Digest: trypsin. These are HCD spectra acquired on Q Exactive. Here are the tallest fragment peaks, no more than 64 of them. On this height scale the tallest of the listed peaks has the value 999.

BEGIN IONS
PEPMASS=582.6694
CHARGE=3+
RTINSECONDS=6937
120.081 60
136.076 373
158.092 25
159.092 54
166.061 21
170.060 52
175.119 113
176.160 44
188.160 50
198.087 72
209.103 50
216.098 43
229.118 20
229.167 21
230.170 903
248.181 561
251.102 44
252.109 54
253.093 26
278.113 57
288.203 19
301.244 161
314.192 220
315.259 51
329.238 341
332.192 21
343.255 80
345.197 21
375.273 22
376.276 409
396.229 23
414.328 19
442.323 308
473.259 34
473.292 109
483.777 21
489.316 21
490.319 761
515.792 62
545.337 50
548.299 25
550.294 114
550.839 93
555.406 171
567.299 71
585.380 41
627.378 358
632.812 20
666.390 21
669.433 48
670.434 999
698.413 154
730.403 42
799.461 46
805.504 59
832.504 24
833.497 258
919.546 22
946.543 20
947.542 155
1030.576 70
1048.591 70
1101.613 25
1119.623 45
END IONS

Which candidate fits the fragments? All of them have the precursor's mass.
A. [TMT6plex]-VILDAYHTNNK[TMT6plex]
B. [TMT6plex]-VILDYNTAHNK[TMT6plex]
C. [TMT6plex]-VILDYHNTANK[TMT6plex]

Selected: B, [TMT6plex]-VILDYNTAHNK[TMT6plex].

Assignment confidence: 0.99
Annotated peaks: immonium Y (136.076), int. NT-H2O (198.087), int. AH (209.103), int. NT (216.098), int. LD (229.118), intact tag (230.170), int. HN (252.109), int. YN (278.113), a1 (301.244), y3(2+) (314.192), b1 (329.238), y1 (376.276), a2 (414.328), b2 (442.323), y10(3+) (473.259), y2-NH3 (473.292), y2 (490.319), b3 (555.406), y3 (627.378), b4 (670.434), y4 (698.413), y5 (799.461), a5 (805.504), b5 (833.497), a6 (919.546), b6 (947.542), b7-H2O (1030.576), b7 (1048.591), b8-H2O (1101.613), b8 (1119.623)